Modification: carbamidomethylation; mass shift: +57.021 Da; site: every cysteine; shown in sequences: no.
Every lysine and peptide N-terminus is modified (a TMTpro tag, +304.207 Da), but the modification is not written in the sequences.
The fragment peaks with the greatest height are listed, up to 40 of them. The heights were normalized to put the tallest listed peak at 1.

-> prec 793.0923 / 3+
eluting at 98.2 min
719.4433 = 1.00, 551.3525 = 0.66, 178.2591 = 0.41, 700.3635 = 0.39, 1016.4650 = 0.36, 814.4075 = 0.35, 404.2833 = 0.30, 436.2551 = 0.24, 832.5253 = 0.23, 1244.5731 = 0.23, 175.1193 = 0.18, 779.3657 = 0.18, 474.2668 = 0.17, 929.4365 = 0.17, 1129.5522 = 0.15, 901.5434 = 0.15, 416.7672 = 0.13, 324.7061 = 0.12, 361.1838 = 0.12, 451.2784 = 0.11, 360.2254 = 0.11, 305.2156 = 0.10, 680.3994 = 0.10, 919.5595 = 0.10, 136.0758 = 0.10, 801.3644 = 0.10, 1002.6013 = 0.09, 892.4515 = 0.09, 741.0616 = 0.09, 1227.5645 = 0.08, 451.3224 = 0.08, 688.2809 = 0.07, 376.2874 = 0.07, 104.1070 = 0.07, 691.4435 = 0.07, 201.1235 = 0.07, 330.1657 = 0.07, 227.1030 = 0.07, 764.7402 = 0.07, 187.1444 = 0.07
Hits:
* VFPALSTLDLSDNPELGER (0.99)
Modifications: only the fixed ones
Theoretical neutral mass: 2376.2497 Da
Error: +2.2 ppm
Bond coverage: 14 of 18
Protein's organism: Mus musculus
Precursor neutral mass: 2376.255 Da
Fragment ions: 175.1193 (y1), 201.1235 (internal LS), 227.1030 (internal PE), 305.2156 (cleaved tag), 330.1657 (internal TLD), 361.1838 (y3), 376.2874 (a1), 404.2833 (b1), 474.2668 (y4), 551.3525 (b2), 691.4435 (a4), 700.3635 (y6), 719.4433 (b4), 814.4075 (y7), 832.5253 (b5), 901.5434 (b6-H2O), 919.5595 (b6), 929.4365 (y8), 1002.6013 (b7-H2O), 1016.4650 (y9), 1129.5522 (y10), 1244.5731 (y11)

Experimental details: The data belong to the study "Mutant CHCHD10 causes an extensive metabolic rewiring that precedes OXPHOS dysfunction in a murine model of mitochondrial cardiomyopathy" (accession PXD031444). The sample comes from Mus musculus. Proteins were digested with trypsin. Instrument and fragmentation method: Orbitrap Fusion Lumos, HCD.